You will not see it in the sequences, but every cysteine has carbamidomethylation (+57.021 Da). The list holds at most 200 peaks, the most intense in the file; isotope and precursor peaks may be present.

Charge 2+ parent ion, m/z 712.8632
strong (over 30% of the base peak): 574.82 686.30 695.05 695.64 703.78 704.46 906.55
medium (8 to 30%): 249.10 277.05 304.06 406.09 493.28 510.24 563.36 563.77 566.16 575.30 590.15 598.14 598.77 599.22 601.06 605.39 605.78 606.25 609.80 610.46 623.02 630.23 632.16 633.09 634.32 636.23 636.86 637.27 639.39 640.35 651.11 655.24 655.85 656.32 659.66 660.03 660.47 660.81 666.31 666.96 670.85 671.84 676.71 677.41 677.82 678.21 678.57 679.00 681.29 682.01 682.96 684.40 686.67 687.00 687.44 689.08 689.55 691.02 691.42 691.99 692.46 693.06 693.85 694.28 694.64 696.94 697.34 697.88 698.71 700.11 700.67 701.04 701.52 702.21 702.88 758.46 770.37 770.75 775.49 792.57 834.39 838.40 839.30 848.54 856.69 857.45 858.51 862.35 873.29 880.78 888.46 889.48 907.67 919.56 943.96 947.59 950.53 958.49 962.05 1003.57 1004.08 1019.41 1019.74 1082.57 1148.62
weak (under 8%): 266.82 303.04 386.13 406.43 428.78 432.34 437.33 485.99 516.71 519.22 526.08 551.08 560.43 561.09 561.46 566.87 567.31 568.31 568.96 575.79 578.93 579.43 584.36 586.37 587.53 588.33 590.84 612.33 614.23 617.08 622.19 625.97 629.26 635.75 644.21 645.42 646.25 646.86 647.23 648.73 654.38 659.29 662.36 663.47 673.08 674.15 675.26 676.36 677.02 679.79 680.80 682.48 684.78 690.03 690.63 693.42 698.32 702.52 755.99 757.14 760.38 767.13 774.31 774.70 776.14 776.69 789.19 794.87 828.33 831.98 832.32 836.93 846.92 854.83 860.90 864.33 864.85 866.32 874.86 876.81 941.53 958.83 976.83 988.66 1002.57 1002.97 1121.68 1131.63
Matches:
1. FEELNNDLFRK [99%]
Modified residues: none; Chemical formula: C64H97N17O20; Share of listed intensity explained: 16%; Cleavages seen: 5 of 10; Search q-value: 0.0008; Observed mass: 1423.712 Da
What each peak is:
563.36: y4
792.57: y6 +ND
906.55: y7 +N
1019.74: y8 +L
1148.62: y9 +E
574.82: y9^2+
277.05: b2 +FE
406.09: b3 +E
519.22: b4 +L
862.35: b7 +NND
249.10: a2
703.78: parent-H2O^2+
907.67: y7 isotope

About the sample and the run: Sample from Arabidopsis thaliana. The study searches for proteins interacting with ARGONAUTE 1 (AGO1) in Arabidopsis seedlings grown under copper deficiency or copper sufficiency. Twin-Strep-tagged AGO1 complexes from independent transgenic lines were affinity purified and identified by tandem MS, with a TST-GFP line as a control for nonspecific binding. Proteolytic enzyme: trypsin. The mass spectrometer used was Orbitrap Fusion, with CID as the fragmentation method. Fragment masses are of low resolution, good to about 0.5 m/z.